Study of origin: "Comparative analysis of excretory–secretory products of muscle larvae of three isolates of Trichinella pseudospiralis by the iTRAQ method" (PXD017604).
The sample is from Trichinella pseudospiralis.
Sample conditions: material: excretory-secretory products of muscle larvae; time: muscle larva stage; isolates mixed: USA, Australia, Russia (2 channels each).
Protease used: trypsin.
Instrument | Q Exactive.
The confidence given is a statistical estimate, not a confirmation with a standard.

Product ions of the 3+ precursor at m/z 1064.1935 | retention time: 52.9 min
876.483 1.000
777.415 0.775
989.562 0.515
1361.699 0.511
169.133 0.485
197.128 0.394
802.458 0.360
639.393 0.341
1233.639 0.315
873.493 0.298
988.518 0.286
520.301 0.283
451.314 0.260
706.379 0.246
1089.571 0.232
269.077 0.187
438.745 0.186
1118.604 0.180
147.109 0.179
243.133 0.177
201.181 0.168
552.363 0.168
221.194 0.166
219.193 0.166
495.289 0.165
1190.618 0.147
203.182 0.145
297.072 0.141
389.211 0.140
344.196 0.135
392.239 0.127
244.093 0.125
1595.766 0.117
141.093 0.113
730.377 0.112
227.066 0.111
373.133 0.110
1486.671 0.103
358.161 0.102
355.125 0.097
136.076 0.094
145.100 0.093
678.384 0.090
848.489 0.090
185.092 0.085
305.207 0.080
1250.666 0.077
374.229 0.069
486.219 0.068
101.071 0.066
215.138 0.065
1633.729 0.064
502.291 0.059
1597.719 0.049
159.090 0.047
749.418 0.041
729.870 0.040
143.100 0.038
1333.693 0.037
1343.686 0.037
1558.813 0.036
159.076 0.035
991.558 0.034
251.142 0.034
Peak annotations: 451.314 is y1 | 552.363 is y2 | 639.393 is y3 | 802.458 is y4 | 873.493 is y5 | 988.518 is y6 | 1089.571 is y7 | 1190.618 is y8 | 1486.671 is y10 | 1633.729 is y11 | 392.239 is b1 | 520.301 is b2 | 706.379 is b3 | 777.415 is b4 | 876.483 is b5 | 989.562 is b6 | 1118.604 is b7 | 1233.639 is b8 | 1361.699 is b9 | 502.291 is b2-H2O | 1343.686 is b9-H2O | 678.384 is a3 | 749.418 is a4 | 848.489 is a5 | 1333.693 is a9 | 169.133 is internal-PV-CO | 197.128 is internal-PV | 215.138 is internal-IE-CO | 243.133 is internal-IE | 244.093 is internal-DQ | 269.077 is internal-FC[Methylthio]-CO | 297.072 is internal-FC[Methylthio] | 344.196 is internal-PVF | 355.125 is internal-EDQ-H2O | 358.161 is internal-IED | 373.133 is internal-EDQ | 486.219 is internal-IEDQ | 101.071 is immonium Q | 136.076 is immonium Y | 159.090 is immonium W
Hits:
* [iTRAQ8plex]-SQWAVIEDQPVFC[Methylthio]FTTN[Deamidated]AYSTK[iTRAQ8plex] (0.99)
Calculated monoisotopic mass: 3189.5612 Da
Precursor mass error: -0.8 ppm
Cleavages seen: 19 of 21
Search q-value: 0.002
Stretches of unproven order: P10-V11, C13-F14